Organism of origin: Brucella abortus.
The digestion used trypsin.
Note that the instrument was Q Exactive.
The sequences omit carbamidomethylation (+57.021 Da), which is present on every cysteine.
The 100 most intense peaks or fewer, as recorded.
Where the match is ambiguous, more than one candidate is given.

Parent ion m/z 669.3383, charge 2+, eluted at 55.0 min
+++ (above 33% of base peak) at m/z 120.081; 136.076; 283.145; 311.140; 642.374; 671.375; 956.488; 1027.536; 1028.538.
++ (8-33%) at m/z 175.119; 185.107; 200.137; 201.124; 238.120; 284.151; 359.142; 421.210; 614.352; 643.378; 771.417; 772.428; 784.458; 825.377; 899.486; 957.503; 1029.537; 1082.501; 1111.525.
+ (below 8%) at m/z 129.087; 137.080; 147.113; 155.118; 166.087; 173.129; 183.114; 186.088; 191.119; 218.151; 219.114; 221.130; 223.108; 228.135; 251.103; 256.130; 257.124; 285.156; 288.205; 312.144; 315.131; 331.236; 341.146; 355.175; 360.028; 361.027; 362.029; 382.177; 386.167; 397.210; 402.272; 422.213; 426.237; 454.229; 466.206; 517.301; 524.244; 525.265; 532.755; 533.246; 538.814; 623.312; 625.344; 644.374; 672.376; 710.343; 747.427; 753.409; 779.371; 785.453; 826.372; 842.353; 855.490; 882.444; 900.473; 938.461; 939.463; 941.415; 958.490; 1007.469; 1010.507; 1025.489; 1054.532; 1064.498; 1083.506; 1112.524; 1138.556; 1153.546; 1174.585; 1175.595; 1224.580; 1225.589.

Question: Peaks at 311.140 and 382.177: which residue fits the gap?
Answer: The two peaks differ by 71.037; this matches alanine (A), residue mass 71.037.

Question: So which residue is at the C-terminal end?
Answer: Arginine, written R.

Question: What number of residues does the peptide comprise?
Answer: Length: 11 residues.

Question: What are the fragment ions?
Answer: 175.119 is y1, 288.205 is y2, 642.374 is y5, 771.417 is y6, 899.486 is y7, 956.488 is y8, 1027.536 is y9, 1174.585 is y10, 311.140 is b2, 382.177 is b3, 625.344 is y5-NH3, 753.409 is y6-H2O, 882.444 is y7-NH3, 1010.507 is y9-NH3, 283.145 is a2, 186.088 is int. GQ, 191.119 is int. FA-CO, 219.114 is int. FA, 257.124 is int. AGQ, 315.131 is int. GQE, 355.175 is int. PWA, 386.167 is int. AGQE, 120.081 is imm F, 136.076 is imm Y, 137.080 is imm Y isotope, 312.144 is b2 isotope, 643.378 is y5 isotope, 1028.538 is y9 isotope, 1029.537 is y9 2nd isotope, 1175.595 is y10 isotope

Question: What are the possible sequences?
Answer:
* YFAGQEPWALR (very high)
Further peaks fit a co-eluting peptide: DLSAHVSDLSGAALGPDALAK, 3+, precursor 670.02. Ions: 147.113 is y1, 218.151 is y2, 331.236 is y3, 402.272 is y4, 517.301 is y5, 524.244 is b5, 614.352 is y6, 623.312 is b6, 671.375 is y7, 784.458 is y8, 825.377 is b8, 855.490 is y9, 938.461 is b9, 1025.489 is b10, 1153.546 is b12, 1224.580 is b13